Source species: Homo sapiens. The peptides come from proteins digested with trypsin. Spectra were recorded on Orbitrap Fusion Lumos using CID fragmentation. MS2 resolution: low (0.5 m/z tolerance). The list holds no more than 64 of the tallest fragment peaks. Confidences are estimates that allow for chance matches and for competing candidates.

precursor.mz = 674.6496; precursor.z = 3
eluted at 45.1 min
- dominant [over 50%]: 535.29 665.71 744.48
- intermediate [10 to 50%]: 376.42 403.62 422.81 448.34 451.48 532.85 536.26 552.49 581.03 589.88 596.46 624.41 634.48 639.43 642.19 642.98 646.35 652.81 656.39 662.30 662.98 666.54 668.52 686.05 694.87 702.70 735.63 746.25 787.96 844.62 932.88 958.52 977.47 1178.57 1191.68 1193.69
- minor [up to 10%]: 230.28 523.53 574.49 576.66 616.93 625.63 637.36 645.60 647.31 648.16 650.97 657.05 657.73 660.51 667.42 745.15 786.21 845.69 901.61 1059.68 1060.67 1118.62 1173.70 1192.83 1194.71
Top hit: (tmt)-TDAC(cam)QGDSGGPLVSSDAR [fairly confident, 90%]
Chemical formula: C77[13C]4H133N24[15N]O33S
Theoretical neutral mass: 2020.9323 Da
Intensity explained: 44%
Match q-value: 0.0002
Source protein: Transmembrane protease serine 11E (TMPRSS11E, Q9UL52)
Protein positions: 366-383
Taxon: Homo sapiens
Observed mass: 2020.927 Da
Interpreted peaks:
744.48,b13^2+
535.29,y5
694.87,b12^2+
589.88,b10^2+
735.63,b13-18^2+
787.96,b14^2+
581.03,y12^2+ or b10-18^2+
844.62,y8
686.05,b12-18^2+
1178.57,b10
634.48,y6
958.52,y10
448.34,y4
451.48,y9^2+
536.26,y5 iso1
552.49,b9-18^2+
977.47,b7
845.69,y8 iso1
523.53,y11^2+
901.61,y9